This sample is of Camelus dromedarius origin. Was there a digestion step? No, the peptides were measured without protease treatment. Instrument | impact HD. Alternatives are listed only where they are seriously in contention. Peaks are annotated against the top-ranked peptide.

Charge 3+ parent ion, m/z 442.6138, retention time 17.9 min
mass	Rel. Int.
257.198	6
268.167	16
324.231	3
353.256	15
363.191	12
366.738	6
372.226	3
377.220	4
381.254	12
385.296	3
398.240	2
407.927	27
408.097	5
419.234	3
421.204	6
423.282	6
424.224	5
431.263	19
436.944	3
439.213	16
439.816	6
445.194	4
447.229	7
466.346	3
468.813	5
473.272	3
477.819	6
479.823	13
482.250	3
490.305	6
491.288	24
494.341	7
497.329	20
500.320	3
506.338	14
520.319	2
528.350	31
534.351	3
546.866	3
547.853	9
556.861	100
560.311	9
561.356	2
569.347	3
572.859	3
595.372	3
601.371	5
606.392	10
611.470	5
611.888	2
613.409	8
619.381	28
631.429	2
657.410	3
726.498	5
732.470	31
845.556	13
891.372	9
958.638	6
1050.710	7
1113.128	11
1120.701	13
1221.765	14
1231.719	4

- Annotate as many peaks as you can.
  - y3+ +KDT, 363.191
- y4+ +K, 491.288
- y5+ +K, 619.381
- y6+ +I, 732.470
- y6++, 366.738
- y7+ +I, 845.556
- y7++, 423.282
- y8+ +L, 958.638
- y8++, 479.823
- y9++ +P, 528.350
- y10++ +G, 556.861
- y11++ +V, 606.392
- y4-H2O+, 473.272
- y5-H2O+, 601.371
- y10-H2O++, 547.853
- b11-NH3++, 595.372
- int. KK, 257.198
- int. GPL, 268.167
- int. PLI, 324.231
- int. KKD, 372.226
- int. GPLI, 381.254
- int. KKK, 385.296
- int. KKKD, 500.320

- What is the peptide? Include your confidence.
    NVGPLIIKKKDT [0.99]

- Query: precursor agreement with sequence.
  That is an error of +8.8 ppm, since the calculated m/z is 442.6099.